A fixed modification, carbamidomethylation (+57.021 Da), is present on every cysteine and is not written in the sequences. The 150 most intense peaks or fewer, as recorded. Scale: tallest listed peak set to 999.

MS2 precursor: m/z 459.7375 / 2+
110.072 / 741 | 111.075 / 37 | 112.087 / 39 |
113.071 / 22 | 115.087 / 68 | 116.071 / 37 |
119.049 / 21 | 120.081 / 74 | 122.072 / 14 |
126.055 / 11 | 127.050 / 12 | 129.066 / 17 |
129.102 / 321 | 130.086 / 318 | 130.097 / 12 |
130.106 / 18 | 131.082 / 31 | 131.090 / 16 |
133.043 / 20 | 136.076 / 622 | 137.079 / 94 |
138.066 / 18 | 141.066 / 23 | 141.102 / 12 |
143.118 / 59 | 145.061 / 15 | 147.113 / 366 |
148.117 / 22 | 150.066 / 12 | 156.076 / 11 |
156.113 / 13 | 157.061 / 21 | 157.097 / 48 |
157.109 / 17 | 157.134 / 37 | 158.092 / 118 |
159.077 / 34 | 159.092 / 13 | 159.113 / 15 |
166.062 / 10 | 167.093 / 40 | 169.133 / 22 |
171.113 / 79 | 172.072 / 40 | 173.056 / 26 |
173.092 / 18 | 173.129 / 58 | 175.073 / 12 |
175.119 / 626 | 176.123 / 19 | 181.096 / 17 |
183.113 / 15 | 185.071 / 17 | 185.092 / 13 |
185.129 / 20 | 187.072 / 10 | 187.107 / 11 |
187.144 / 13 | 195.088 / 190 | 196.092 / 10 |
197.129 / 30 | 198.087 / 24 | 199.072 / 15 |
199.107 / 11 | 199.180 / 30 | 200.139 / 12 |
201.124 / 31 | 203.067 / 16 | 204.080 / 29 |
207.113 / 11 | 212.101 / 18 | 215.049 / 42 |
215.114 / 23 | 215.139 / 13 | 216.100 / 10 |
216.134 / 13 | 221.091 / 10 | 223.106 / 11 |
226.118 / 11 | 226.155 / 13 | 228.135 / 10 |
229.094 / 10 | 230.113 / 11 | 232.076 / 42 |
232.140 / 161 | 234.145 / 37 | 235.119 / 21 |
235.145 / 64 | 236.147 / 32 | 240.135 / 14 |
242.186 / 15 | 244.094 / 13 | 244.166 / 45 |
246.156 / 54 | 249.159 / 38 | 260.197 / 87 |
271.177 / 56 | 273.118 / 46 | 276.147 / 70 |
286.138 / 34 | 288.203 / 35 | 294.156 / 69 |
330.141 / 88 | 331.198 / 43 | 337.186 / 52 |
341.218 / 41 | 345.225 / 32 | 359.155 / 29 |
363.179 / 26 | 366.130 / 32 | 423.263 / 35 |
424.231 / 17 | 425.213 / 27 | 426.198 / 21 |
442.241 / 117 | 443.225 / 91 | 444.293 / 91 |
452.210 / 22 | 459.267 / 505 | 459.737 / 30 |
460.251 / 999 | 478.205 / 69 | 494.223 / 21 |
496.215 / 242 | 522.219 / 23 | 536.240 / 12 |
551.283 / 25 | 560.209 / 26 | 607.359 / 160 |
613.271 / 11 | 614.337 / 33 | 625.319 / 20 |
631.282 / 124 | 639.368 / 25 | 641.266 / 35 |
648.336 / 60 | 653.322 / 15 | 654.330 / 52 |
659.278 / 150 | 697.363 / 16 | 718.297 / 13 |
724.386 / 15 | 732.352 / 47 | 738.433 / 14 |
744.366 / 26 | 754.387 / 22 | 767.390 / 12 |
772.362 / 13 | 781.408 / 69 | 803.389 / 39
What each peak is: immonium H = 110.07 | immonium Y = 136.08 | y1 = 147.11 | y1-18 = 129.10 | y1-17 = 130.09 | b5 = 496.22 | b2 = 195.09 | b6 = 659.28 | a6 = 631.28 | immonium Y isotope = 137.08 | b6(2+) = 330.14 | y2 = 260.20 | b3-18 = 276.15 | b5-18 = 478.21 | b3 = 294.16 | y7 = 781.41 | int. GV = 157.10 | a2 = 167.09 | immonium H isotope = 111.08 | y3 = 423.26 | b6-18 = 641.27 | int. SDY = 366.13 | precursor(2+) = 459.74 | int. GVSD = 359.16 | a7 = 744.37 | b4-18 = 363.18 | y1 isotope = 148.12 | y5 = 625.32 | y1-18 isotope = 130.11 | int. SD = 203.07 | y6 = 724.39 | int. VS-28 = 159.11 | y2-18 = 242.19 | b7 = 772.36 | int. SD-28 = 175.07 | int. VS = 187.11 | b2 isotope = 196.09
Top candidate: HGVSDYLK 0.98
Modified residues: none; Elemental formula: C41H63N11O13; Error: -0.3 ppm; Intensity explained: 43%; Bonds covered: 6 of 7; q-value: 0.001; Observed mass: 917.460 Da

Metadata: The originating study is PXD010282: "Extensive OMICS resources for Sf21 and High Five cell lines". Species listed for the study: Spodoptera frugiperda and Trichoplusia ni. Sample conditions: strain: Sf21; material: cells; extract: tryptic peptides, high pH reversed-phase prefractionated; method: MaxQuant Andromeda peak list, HCD FTMS. The digest was prepared with trypsin. Processing: isotope clusters collapsed and converted to charge 1; other peaks left as measured.